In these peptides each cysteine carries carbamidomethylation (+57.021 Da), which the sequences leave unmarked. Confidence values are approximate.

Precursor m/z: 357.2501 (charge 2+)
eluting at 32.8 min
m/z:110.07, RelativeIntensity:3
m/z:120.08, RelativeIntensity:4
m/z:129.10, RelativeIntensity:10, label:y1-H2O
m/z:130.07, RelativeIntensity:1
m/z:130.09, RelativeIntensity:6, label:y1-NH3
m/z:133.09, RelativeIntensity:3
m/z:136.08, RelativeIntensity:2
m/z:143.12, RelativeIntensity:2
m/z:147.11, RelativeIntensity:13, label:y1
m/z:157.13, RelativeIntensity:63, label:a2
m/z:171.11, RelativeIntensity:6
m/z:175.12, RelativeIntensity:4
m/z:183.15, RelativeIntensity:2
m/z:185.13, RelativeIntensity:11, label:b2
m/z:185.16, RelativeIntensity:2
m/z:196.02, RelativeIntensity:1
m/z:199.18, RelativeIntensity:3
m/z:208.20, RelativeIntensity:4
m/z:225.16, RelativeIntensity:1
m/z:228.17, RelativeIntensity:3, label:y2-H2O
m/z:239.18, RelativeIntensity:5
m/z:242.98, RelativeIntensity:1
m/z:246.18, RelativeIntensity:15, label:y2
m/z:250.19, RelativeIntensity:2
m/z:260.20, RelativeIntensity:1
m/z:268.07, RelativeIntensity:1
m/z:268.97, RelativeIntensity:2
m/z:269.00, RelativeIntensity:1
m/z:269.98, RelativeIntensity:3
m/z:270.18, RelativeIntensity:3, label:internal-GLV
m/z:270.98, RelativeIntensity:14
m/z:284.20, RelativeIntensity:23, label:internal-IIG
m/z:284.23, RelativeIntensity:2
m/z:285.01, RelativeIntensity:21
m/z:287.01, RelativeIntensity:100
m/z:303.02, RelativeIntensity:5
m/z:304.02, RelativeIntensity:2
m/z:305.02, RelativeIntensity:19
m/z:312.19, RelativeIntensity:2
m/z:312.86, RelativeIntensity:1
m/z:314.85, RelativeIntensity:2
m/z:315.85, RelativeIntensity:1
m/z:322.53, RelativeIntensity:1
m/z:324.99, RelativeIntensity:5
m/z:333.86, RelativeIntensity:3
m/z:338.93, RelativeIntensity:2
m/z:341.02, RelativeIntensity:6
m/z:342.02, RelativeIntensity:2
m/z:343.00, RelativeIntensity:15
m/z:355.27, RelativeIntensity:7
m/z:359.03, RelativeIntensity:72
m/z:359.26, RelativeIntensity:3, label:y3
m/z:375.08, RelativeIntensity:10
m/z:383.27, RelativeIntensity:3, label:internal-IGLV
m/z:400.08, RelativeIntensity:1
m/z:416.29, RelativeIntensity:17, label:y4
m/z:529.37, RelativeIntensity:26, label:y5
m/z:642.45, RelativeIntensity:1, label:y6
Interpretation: AIIGLVK 50%; alternatively ALIGLVK 50%
These differ only by I and L, which have the same mass.
Observed mass: 712.486 Da

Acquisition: The proteins had been digested by trypsin. The instrument in this experiment was Q Exactive; ions were fragmented by HCD.